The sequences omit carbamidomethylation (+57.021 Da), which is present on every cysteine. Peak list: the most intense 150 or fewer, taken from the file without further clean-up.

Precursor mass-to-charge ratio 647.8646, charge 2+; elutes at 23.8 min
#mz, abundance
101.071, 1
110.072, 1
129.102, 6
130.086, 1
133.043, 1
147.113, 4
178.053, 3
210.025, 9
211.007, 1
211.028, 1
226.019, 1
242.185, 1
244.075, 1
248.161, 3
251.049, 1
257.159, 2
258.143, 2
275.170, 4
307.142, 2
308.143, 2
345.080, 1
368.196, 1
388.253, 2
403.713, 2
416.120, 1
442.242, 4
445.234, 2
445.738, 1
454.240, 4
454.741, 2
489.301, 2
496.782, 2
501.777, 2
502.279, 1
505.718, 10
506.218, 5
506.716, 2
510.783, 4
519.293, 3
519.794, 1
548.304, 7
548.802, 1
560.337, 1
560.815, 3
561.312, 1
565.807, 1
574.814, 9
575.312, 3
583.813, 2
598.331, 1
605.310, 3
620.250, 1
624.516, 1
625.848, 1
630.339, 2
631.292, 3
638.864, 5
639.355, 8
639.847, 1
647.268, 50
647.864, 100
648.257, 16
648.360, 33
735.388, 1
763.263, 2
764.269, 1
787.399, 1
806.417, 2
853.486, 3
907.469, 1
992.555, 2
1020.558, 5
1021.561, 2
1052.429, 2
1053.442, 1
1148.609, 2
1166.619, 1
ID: RLGDK[+27.9949]HATLQK [90%]
PTMs: formylation on K5
Chemical formula: C55H95N19O17
Calculated monoisotopic mass: 1293.7153 Da
Intensity explained: 62%
Backbone bonds with an ion: 7 of 10
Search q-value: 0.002
Species: Homo sapiens
Peak identities: y1 (147.113), y2 (275.170), y3 (388.253), y4 (489.301), y5 (560.337), y7 (853.486), b4 (442.242), b5 (598.331), b6 (735.388), b6²⁺ (368.196), b7 (806.417), b7²⁺ (403.713), b8 (907.469), b8²⁺ (454.240), b9 (1020.558), b9²⁺ (510.783), b10 (1148.609), b10²⁺ (574.814), y1-H2O (129.102), y1-NH3 (130.086), y2-H2O (257.159), y2-NH3 (258.143), y10-H2O²⁺ (560.815), b8-H2O²⁺ (445.234), b9-H2O²⁺ (501.777), b10-H2O²⁺ (565.807), a9 (992.555), prec-H2O²⁺ (638.864), prec-NH3²⁺ (639.355), prec²⁺ (647.864), imm. Q (101.071), imm. H (110.072), b8-H2O²⁺ M+1 (445.738), b8²⁺ M+1 (454.741), b9-H2O²⁺ M+1 (502.279), y10-H2O²⁺ M+1 (561.312), b10²⁺ M+1 (575.312), prec²⁺ M+1 (648.360), b9 M+1 (1021.561)

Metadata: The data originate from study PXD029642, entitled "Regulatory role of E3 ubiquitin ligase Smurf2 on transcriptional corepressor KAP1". The specimen is from Homo sapiens. Sample details: strain: HEK293T; material: cells; genotype: FLAG-KAP1 overexpression. The digesting enzyme was trypsin. MS2 spectra: HCD, acquired on Q Exactive.